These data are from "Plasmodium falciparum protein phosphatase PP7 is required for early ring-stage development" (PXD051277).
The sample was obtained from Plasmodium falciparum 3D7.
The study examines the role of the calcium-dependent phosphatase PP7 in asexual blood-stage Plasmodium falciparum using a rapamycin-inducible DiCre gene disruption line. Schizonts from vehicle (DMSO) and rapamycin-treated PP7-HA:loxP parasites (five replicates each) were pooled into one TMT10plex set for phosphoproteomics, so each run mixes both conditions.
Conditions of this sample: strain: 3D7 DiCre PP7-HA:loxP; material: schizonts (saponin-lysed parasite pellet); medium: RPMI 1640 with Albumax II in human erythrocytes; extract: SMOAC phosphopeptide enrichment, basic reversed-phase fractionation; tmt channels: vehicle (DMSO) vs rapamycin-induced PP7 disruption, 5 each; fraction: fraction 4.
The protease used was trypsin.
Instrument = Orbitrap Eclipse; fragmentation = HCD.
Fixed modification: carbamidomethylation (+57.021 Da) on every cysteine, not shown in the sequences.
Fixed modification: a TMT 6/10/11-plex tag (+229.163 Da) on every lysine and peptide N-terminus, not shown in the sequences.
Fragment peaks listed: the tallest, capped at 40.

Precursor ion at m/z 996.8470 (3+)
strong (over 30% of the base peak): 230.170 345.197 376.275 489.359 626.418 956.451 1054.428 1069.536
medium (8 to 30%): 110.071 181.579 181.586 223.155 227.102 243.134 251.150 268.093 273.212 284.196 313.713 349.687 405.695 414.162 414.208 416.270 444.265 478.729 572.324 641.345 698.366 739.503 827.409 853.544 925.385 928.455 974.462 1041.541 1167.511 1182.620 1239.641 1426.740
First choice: DVQS(ph)GEEIIGLIDDDNINLHLK
Match confidence: confident, 99%
PTMs: phosphorylation on S4 | Formula: C121[13C]8H213N30[15N]2O46P | Mass error: -2.2 ppm | Protein: Protein MAM3, putative (PF3D7_0932100, C0H584) | Position in protein: 712-733 | Protein's organism: Plasmodium falciparum | Observed mass: 2987.519 Da | Residues whose order the peaks leave open: S4-E6, I9-I17
Ions assigned: y_1 376.275, y_2 489.359, y_3 626.418, y_3^2 313.713, y_4 739.503, y_5 853.544, b_1 345.197, b_2 444.265, b_3 572.324, b_6 925.385, b_7 1054.428, b_8 1167.511, b_4-H3PO4 641.345, b_5-H3PO4 698.366, b_6-H3PO4 827.409, b_7-H3PO4 956.451, b_8-H3PO4 1069.536, b_9-H3PO4 1182.620, b_10-H3PO4 1239.641, a_2 416.270, internal-LH-CO 223.155, internal-EI 243.134, internal-LH 251.150, internal-IIG 284.196, imm H 110.071, intact tag 230.170